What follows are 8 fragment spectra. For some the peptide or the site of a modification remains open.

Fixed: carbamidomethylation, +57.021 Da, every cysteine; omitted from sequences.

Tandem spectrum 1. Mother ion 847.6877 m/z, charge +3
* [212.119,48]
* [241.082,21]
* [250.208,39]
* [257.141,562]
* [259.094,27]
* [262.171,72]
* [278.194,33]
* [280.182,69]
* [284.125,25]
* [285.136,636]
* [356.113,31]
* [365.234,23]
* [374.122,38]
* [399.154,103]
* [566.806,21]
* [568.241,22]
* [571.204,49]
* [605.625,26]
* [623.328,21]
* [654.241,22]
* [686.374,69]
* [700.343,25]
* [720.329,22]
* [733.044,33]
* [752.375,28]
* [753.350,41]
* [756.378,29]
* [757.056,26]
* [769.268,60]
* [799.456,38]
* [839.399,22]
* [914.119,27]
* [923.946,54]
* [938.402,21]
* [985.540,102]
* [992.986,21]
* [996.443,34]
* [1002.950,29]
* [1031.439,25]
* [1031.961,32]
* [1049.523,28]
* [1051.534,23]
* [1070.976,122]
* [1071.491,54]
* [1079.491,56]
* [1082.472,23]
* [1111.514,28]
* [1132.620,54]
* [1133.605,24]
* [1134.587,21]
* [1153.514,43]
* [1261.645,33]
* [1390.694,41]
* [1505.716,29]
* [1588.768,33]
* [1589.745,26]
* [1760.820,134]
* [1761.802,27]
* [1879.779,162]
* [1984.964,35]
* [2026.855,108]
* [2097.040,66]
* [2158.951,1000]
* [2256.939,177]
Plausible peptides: {"HFPGEDGDT[Phospho]DEEFWIR[Label:13C(6)]EDEK[Label:2H(4)]": "99%"}
Backbone bonds with an ion: 9 of 19
Observed mass: 2540.041 Da
Fragment ions: int EE-H2O 241.082 | a2 257.141 | int EE 259.094 | y2-H2O 262.171 | y2 280.182 | int PGE 284.125 | b2 285.136 | int DEE-H2O 356.113 | int DEE 374.122 | int PGED 399.154 | y8 2+ 566.806 | int PGEDGD 571.204 | y5 686.374 | y11 2+ 753.350 | y6 799.456 | y7 985.540 | y16-H3PO4 2+ 1002.950 | y17-H3PO4 2+ 1031.439 | b18-H3PO4 2+ 1082.472 | y8 1132.620 | y19-H3PO4 2+ 1153.514 | y9 1261.645 | y10 1390.694 | y11 1505.716 | y12-H3PO4 1588.768 | y14-H3PO4 1760.820 | y18-H3PO4 2158.951 | y18 2256.939

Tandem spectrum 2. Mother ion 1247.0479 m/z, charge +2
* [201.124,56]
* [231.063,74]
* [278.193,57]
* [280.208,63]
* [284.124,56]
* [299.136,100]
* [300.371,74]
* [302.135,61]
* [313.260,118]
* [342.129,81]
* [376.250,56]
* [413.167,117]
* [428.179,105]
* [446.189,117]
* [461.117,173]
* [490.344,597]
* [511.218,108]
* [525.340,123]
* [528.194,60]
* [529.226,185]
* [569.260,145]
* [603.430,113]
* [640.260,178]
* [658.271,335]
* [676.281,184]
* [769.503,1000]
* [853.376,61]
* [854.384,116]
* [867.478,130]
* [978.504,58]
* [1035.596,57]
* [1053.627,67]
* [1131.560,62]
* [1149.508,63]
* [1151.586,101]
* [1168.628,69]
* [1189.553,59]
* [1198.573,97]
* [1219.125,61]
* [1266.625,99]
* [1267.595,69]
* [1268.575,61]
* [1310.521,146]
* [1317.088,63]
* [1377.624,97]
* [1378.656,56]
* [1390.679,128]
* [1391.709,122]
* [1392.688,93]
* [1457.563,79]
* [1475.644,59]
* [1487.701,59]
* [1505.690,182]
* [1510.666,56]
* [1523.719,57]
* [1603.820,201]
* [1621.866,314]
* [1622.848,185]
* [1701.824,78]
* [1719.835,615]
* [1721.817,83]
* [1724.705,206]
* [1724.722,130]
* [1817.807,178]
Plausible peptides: {"SGTAETEPVEQDS[Phospho]SQPS[Phospho]LPLVR[Label:13C(6)]": "55%", "SGTAETEPVEQDSS[Phospho]QPS[Phospho]LPLVR[Label:13C(6)]": "30%"}
The doubt is over which residue is modified.
Observed mass: 2492.081 Da
Fragment ions for the leading candidate: y2 280.208 | int TAE-H2O 284.124 | b4-H2O 299.136 | int TAE 302.135 | b5-H2O 428.179 | b5 446.189 | y4 490.344 | b6-H2O 529.226 | int PVEQD 569.260 | y5 603.430 | b7-H2O 658.271 | b7 676.281 | y7-H3PO4 769.503 | b9-H2O 854.384 | y7 867.478 | y8-NH3 978.504 | y10-H3PO4 1151.586 | y11-H3PO4 1266.625 | y12-NH3 1475.644 | y13-H3PO4 1523.719 | y15-H3PO4 1719.835 | y15 1817.807

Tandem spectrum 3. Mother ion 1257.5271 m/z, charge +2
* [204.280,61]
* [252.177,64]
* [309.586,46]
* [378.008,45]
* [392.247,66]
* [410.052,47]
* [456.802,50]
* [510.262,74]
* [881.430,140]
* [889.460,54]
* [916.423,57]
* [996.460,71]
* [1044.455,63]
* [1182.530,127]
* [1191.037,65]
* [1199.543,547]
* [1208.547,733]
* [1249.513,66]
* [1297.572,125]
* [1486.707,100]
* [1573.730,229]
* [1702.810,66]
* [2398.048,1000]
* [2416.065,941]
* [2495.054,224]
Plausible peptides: {"ES[Phospho]LGSEEESGK[Label:2H(4)]DWDELEEEAR[Label:13C(6)]": "55%", "ESLGS[Phospho]EEESGK[Label:2H(4)]DWDELEEEAR[Label:13C(6)]": "40%"}
The doubt is over which residue is modified.
Observed mass: 2513.040 Da
Fragment ions for the leading candidate: y2 252.177 | y4 510.262 | y7 881.430 | y15 2+ 916.423 | y8 996.460 | y18-NH3 2+ 1044.455 | y9 1182.530 | parent-H3PO4 2+ 1208.547 | y10 1297.572 | y12 1486.707 | y13 1573.730 | y14 1702.810

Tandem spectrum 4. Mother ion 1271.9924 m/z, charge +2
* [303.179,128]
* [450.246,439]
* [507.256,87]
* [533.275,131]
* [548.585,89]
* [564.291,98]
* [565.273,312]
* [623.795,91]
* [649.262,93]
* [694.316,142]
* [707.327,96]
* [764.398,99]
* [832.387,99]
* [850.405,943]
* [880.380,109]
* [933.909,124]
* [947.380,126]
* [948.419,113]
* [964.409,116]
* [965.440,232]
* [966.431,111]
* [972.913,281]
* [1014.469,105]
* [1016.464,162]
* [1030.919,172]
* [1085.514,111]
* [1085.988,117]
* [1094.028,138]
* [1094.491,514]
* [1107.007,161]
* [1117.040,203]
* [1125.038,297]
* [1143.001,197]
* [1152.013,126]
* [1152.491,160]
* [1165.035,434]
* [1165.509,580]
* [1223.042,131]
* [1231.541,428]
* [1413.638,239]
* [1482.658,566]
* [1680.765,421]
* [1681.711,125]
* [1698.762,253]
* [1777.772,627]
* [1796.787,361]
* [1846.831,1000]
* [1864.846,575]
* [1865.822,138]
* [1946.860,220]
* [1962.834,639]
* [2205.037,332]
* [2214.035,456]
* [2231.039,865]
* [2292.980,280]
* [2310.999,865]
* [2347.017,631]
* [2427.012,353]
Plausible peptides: {"DWSQNM[Oxidation]YFNCSEDNPS[Phospho]R[Label:13C(6)]ER[Label:13C(6)]": "60%"}
Observed mass: 2541.970 Da
Fragment ions: y6-H2O 832.387 | y6 850.405 | y7 965.440 | y18-H3PO4 2+ 1165.509

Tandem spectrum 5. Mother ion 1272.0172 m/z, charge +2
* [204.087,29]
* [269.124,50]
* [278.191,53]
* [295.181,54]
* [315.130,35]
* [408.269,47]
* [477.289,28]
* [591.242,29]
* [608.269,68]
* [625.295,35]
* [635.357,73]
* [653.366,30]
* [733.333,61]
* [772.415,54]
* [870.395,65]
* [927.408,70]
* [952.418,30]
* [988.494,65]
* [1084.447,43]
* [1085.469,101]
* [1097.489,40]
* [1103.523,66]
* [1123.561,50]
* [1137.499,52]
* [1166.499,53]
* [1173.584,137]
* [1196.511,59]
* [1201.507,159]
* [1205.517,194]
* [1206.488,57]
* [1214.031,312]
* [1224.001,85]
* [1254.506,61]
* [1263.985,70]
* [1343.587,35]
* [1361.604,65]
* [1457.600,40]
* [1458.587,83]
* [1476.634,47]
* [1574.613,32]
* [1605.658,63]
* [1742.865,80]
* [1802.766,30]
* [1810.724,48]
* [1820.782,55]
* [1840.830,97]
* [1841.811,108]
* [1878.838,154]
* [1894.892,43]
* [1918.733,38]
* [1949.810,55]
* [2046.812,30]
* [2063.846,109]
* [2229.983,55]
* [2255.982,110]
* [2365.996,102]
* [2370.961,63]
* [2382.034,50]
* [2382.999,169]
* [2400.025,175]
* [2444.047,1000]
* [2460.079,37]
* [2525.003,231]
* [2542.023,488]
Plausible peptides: {"NGPLNESQEDEEDSEHGTS[Phospho]LNR[Label:13C(6)]": "85%", "NGPLNESQEDEEDSEHGT[Phospho]SLNR[Label:13C(6)]": "10%"}
The doubt is over which residue is modified.
Backbone bonds with an ion: 9 of 21
Observed mass: 2542.020 Da
Fragment ions for the leading candidate: b3 269.124 | y2 295.181 | y3 408.269 | y4-H3PO4 477.289 | b6-NH3 608.269 | b6 625.295 | y6-H3PO4 635.357 | y6 733.333 | y7-H3PO4 772.415 | y7 870.395 | b9-NH3 952.418 | y9-H3PO4 988.494 | b10 1084.447 | y10-H3PO4 1103.523 | y20-H3PO4 2+ 1137.499 | y10 1201.507 | y21-NH3 2+ 1206.488 | y12-H3PO4 1361.604 | y13-H3PO4 1476.634 | y13 1574.613 | y14-H3PO4 1605.658 | b16 1810.724 | y16-H3PO4 1820.782 | y16 1918.733 | y17-H3PO4 1949.810 | y18-H3PO4 2063.846

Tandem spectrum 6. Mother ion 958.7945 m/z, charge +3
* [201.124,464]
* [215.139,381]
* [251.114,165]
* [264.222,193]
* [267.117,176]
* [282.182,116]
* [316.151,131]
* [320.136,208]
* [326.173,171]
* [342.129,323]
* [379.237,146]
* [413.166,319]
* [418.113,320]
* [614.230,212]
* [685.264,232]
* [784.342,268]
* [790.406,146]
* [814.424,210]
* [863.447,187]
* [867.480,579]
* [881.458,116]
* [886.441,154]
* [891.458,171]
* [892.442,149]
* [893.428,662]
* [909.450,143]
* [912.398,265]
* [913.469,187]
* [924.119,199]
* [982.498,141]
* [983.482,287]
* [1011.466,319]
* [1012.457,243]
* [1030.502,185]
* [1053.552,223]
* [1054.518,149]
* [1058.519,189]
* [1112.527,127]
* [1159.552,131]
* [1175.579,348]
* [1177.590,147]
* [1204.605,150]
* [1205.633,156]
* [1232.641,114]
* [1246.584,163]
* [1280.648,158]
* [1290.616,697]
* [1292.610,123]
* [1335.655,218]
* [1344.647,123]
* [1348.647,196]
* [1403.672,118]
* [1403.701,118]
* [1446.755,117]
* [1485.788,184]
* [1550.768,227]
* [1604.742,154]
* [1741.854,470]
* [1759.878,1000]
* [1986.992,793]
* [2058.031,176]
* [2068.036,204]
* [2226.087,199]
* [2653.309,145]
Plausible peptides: {"TVIDK[Label:2H(4)]CS[Phospho]PPLEFLDDSDSHLEIQK[Label:2H(4)]": "80%"}
Observed mass: 2873.362 Da
Fragment ions: b2 201.124 | b7-H3PO4 790.406 | y10 1175.579 | y11 1290.616 | y12 1403.701 | y13 1550.768 | y17 1986.992

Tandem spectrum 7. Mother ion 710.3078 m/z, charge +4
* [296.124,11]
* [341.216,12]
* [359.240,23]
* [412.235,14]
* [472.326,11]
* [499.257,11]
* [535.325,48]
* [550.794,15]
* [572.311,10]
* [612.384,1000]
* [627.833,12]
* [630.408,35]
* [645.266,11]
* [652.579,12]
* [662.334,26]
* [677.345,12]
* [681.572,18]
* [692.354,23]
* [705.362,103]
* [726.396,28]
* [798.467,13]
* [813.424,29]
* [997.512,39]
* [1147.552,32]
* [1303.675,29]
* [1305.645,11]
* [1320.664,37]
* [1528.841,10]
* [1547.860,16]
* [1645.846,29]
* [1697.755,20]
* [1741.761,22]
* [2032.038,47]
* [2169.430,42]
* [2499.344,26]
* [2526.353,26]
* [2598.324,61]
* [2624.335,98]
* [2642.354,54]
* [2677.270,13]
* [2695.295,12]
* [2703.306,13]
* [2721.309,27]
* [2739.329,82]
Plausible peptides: not identified
Observed mass: 2837.202 Da

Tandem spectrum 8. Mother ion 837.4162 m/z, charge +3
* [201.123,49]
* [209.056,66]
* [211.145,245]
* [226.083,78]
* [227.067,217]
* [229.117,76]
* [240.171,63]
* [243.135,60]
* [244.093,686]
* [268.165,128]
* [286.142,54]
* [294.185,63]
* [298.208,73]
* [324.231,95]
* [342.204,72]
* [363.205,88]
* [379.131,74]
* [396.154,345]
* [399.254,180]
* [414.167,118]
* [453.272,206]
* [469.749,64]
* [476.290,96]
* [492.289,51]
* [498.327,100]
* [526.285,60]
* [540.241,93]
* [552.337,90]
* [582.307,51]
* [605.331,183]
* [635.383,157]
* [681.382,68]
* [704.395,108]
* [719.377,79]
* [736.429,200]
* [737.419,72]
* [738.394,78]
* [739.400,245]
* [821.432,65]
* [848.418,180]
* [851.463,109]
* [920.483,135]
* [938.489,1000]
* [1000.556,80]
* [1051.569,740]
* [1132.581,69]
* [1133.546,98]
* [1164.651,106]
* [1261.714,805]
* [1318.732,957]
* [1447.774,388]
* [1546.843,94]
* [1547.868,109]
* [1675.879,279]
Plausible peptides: {"DQST[Phospho]PIIEVEGPLLSDTHVTFK[Label:2H(4)]": "80%", "DQS[Phospho]TPIIEVEGPLLSDTHVTFK[Label:2H(4)]": "20%"}
The doubt is over which residue is modified.
Observed mass: 2509.227 Da
Fragment ions for the leading candidate: int LS 201.123 | int PI 211.145 | b2-H2O 226.083 | b2-NH3 227.067 | int EV 229.117 | int IE 243.135 | b2 244.093 | int GPL 268.165 | int VEG 286.142 | y2 298.208 | int PII 324.231 | int IEV 342.204 | y3 399.254 | b4-H3PO4 414.167 | int PIIE 453.272 | y8 2+ 469.749 | y4 498.327 | y9 2+ 526.285 | int PIIEV 552.337 | y5 635.383 | int PIIEVE 681.382 | y6 736.429 | y7 851.463 | y8-H2O 920.483 | y8 938.489 | y9 1051.569 | y10 1164.651 | y11 1261.714 | y12 1318.732 | y13 1447.774 | y14 1546.843 | y15 1675.879

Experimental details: The sample comes from Homo sapiens. Digestion: trypsin. Tandem mass spectra were obtained on Q Exactive HF-X. Fragment peaks have been charge-reduced to 1+ wherever their charge could be determined.